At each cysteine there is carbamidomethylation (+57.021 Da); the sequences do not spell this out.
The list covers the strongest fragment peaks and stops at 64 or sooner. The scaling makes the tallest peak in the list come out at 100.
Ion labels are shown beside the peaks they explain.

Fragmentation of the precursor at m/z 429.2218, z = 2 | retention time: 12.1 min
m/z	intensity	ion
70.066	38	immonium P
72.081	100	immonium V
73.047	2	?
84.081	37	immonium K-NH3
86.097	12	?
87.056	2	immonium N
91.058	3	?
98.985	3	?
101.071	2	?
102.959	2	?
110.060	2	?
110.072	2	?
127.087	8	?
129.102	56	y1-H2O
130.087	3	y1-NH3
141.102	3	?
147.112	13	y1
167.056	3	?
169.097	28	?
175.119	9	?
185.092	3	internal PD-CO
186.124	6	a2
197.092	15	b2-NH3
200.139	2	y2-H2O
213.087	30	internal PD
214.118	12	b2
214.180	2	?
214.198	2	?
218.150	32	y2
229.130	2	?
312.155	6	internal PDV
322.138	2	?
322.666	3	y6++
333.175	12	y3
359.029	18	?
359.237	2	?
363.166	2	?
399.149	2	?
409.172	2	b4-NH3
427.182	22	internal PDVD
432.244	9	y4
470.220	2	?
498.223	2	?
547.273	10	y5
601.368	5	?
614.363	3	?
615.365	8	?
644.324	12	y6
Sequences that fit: {"VNPDVDAK": 0.99}
Formula: C36H60N10O14 | Precursor error: +0.0 ppm | Intensity explained: 77% | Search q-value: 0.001 | Measured neutral mass: 856.429 Da | Stretches of unproven order: V1-N2

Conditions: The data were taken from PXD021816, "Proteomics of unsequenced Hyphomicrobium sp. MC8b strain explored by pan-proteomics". Source species: Hyphomicrobium sp. MC8b. Peptides were produced with trypsin as the protease. Instrument used: Q Exactive HF.